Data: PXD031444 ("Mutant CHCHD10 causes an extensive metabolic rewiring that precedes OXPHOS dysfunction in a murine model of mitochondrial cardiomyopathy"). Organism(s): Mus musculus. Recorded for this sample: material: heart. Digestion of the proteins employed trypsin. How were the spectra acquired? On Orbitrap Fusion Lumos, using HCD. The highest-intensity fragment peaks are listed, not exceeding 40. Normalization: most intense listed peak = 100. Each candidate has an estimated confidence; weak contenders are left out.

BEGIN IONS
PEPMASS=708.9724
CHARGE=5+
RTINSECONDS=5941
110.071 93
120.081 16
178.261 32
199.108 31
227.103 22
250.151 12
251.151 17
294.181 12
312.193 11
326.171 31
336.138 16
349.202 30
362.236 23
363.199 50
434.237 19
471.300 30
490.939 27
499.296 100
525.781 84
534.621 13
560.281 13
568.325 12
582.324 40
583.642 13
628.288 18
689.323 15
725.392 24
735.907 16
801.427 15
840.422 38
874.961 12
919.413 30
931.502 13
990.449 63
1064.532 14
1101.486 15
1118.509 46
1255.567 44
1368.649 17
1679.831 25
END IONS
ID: [+304.2071]-GHPEPLDLHLGMFLPTLLHQATEEQQER - 99%
Monoisotopic mass: 3539.8156 Da; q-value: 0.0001; Stretches of unproven order: P3-E4, P5-D7, P15-L17, T22-E23, Q25-R28
Peak labels:
110.071 → imm. H
120.081 → imm. F
199.108 → internal-PT
227.103 → internal-PE
250.151 → b2++
251.151 → internal-LH
294.181 → internal-LPT-H2O
312.193 → internal-LPT
326.171 → internal-PLD
336.138 → internal-GMF
362.236 → b1
363.199 → b4++
434.237 → b9+++
471.300 → a2
490.939 → b11+++
499.296 → b2
525.781 → b7++
534.621 → b12+++
560.281 → y4
582.324 → b8++
583.642 → b13+++
628.288 → y10++
689.323 → y5
725.392 → b4
735.907 → b11++
801.427 → b12++
840.422 → y14++
874.961 → b13++
919.413 → y7
931.502 → b14++
990.449 → y8
1064.532 → y18++
1101.486 → y9-NH3
1118.509 → y9
1255.567 → y10
1368.649 → y11
1679.831 → y14